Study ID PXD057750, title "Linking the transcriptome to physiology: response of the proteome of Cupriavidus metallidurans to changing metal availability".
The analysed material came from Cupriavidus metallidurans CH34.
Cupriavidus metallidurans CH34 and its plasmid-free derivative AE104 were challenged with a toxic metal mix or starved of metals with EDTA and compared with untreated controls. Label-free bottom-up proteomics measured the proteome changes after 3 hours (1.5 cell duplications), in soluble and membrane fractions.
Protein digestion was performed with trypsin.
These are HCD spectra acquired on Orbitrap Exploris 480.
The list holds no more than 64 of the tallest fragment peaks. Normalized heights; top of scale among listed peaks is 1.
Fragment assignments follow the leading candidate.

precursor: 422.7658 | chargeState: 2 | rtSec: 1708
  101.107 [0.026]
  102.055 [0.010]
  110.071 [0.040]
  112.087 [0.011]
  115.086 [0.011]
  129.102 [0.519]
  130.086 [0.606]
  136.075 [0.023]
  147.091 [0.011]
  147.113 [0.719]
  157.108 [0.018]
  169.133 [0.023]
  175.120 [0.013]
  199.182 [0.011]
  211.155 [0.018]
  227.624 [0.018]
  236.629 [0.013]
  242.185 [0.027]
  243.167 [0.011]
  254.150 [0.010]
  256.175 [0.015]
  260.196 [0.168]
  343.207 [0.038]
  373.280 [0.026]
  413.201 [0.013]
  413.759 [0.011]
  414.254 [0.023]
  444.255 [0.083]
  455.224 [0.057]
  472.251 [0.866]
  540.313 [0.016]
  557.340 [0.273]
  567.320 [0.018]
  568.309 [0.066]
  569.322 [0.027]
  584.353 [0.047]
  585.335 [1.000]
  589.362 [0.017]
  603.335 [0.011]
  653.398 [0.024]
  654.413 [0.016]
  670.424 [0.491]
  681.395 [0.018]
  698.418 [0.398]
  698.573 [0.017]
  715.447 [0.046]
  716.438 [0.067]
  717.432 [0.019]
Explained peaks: 147.113 [y1+], 260.196 [y2+], 373.280 [y3+], 256.175 [b2+], 343.207 [b3+], 472.251 [b4+], 236.629 [b4++], 585.335 [b5+], 698.418 [b6+], 129.102 [y1-H2O+], 130.086 [y1-NH3+], 242.185 [y2-H2O+], 243.167 [y2-NH3+], 455.224 [b4-NH3+], 227.624 [b4-H2O++], 567.320 [b5-H2O+], 568.309 [b5-NH3+], 681.395 [b6-NH3+], 444.255 [a4+], 557.340 [a5+], 670.424 [a6+], 413.759 [precursor-H2O++], 414.254 [precursor-NH3++], 101.107 [K immonium], 102.055 [E immonium], 112.087 [R-NH3 immonium]
Proposed peptide: RVSELLK [near certain]
Calculated mass: 843.5178 Da; Mass error: -0.9 ppm; Matched intensity: 92%; Bond coverage: 5 of 6; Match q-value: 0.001; From protein: Periplasmic L-asparaginase II (ansB, Q1LN10); Neutral mass: 843.517 Da; Residues whose order the peaks leave open: R1-V2